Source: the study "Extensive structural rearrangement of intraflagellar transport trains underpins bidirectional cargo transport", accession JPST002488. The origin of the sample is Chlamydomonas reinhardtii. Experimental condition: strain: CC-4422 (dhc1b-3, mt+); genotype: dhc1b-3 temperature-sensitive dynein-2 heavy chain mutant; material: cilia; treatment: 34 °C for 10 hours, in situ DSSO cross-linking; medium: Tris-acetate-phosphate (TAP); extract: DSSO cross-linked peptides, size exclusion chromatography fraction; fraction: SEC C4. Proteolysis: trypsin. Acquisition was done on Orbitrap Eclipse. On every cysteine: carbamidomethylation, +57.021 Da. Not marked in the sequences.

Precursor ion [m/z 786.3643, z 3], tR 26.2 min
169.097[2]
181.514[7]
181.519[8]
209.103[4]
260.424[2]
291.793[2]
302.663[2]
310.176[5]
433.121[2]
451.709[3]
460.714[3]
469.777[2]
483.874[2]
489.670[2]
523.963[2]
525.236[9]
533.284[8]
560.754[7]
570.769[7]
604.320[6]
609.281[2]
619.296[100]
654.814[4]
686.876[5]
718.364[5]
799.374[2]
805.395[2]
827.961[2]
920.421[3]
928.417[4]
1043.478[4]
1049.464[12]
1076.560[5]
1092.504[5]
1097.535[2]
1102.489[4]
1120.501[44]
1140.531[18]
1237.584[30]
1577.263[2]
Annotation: 310.176 y2 | 1043.478 y9 | 1140.531 y10 | 570.769 y10(2+) | 1237.584 y11 | 619.296 y11(2+) | 654.814 y12(2+) | 209.103 b2 | 533.284 b6 | 604.320 b7 | 302.663 b7(2+) | 718.364 b8 | 805.395 b9 | 920.421 b10 | 460.714 b10(2+) | 1049.464 b11 | 525.236 b11(2+) | 1120.501 b12 | 560.754 b12(2+) | 609.281 b13(2+) | 451.709 b10-18(2+) | 1102.489 b12-18 | 1092.504 a12 | 169.097 AP internal
Candidate peptides:
- HAPGGIANSDEAPPGAYNAQEYK | 99%
Elemental formula: C102H149N29O36; Calculated monoisotopic mass: 2356.0720 Da; Precursor mass error: -0.4 ppm; Explained intensity: 85%; Observed mass: 2356.071 Da; Stretches of unproven order: H1-A2, P3-I6, G15-E21, Y22-K23